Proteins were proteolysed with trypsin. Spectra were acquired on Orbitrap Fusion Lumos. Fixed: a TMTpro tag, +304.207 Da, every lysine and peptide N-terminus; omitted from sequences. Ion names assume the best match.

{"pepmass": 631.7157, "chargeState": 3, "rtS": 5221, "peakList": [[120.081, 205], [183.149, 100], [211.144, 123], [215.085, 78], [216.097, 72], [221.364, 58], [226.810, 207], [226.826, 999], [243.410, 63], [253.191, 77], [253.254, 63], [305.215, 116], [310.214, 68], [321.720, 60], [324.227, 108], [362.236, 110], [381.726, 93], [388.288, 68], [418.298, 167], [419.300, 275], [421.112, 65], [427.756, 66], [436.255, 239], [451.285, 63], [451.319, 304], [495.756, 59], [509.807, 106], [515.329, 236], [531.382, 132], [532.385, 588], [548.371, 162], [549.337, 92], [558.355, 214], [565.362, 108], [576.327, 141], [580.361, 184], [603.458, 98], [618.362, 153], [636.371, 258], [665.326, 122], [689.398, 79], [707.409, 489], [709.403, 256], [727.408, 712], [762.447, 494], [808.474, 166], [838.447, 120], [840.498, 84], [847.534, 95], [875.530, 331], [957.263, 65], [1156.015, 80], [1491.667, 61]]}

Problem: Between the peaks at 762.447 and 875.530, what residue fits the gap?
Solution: The step is 113.083; leucine or isoleucine (L/I) has residue mass 113.084 and matches it.

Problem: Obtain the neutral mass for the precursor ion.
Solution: Result 1892.125 Da; calc: (m/z − 1.00728) × 3.

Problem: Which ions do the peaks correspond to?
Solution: y1 +K = 451.319, y2 +E = 580.361, y3 +E = 709.403, y4 +V = 808.474, y6 2+ +PL = 509.807, b1 +G = 362.236, b3 +PV = 558.355, b5 +FG = 762.447, b6 +L = 875.530, a6 = 847.534, internal-PLV = 310.214, internal-LPL = 324.227, Imm-F = 120.081, intact tag = 305.215

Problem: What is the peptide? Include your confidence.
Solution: GPVFGLPLVEEK [very strong, 99%]

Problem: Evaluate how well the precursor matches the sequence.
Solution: Using the theoretical m/z of 631.7162, one obtains an error of -0.8 ppm.

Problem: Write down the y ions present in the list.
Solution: y1, y2, y3, y4 and y6.